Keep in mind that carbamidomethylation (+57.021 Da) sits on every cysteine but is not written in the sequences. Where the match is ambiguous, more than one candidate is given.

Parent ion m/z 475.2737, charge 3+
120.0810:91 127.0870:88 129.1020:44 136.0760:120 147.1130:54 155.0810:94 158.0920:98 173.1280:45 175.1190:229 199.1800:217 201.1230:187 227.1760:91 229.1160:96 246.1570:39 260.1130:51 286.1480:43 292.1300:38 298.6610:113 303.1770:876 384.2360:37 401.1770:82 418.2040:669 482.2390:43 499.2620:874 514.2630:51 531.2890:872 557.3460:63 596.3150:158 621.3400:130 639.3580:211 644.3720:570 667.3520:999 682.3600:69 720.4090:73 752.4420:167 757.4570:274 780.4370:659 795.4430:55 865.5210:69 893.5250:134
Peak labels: 175.1190 is y1 +R, 246.1570 is y2 +A, 303.1770 is y3 +G, 418.2040 is y4 +D, 531.2890 is y5 +L, 644.3720 is y6 +L, 757.4570 is y7 +L, 384.2360 is b3 +RLN, 499.2620 is b4 +D, 596.3150 is b5 +P, 298.6610 is b5++, 667.3520 is b6 +A, 780.4370 is b7 +L, 893.5250 is b8 +L, 158.0920 is y1-NH3, 286.1480 is y3-NH3, 401.1770 is y4-NH3, 514.2630 is y5-NH3, 127.0870 is b2-NH3++, 482.2390 is b4-NH3, 639.3580 is a6, 752.4420 is a7, 865.5210 is a8, 199.1800 is int. LL-CO, 201.1230 is int. LD-CO, 227.1760 is int. LL, 229.1160 is int. LD
Assignment: RLNDPALLLDGAR
Probability: 0.99
Modified residues: none
Calculated mass: 1422.7943 Da
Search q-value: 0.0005
Protein match: Tol-Pal system protein TolQ (tolQ, A0AAW9D6D8)
Protein positions: 100-112
Observed mass: 1422.799 Da

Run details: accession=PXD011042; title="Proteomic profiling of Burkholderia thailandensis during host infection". Organisms in this study: Homo sapiens and Burkholderia thailandensis. Experimental condition: extract: total lysate (input); fraction: gel band 9. Cleaved with trypsin. Run on Q Exactive.